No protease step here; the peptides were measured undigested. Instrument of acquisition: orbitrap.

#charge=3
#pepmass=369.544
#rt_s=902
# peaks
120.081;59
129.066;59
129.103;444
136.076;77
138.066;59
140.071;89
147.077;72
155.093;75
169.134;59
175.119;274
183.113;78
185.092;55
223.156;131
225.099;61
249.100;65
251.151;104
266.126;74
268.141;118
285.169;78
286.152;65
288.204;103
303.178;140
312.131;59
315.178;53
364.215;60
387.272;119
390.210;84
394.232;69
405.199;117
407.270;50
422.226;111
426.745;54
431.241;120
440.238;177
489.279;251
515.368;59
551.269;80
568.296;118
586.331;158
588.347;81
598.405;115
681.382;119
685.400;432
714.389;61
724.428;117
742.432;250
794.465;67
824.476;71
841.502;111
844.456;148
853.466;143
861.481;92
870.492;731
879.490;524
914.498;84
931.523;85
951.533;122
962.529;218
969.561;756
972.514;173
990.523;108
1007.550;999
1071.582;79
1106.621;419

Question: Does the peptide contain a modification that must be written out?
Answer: Modifications to report: none.

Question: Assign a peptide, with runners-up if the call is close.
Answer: HQRPVSRQV
Chance of being right: 99%
Runners-up: none close

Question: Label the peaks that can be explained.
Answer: y4 489.279, y5 +V 588.347, y6 +P 685.400, y7 +R 841.502, y8 +Q 969.561, b2 +HQ 266.126, b3 +R 422.226, b7 861.481, b7++ 431.241, y7-NH3 824.476, b2-NH3 249.100, b3-NH3 405.199, b7-NH3 844.456, b8-NH3 972.514, a3 394.232, p 1106.621

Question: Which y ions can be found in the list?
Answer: y4, y5, y6, y7 and y8.

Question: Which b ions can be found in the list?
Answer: b2, b3 and b7.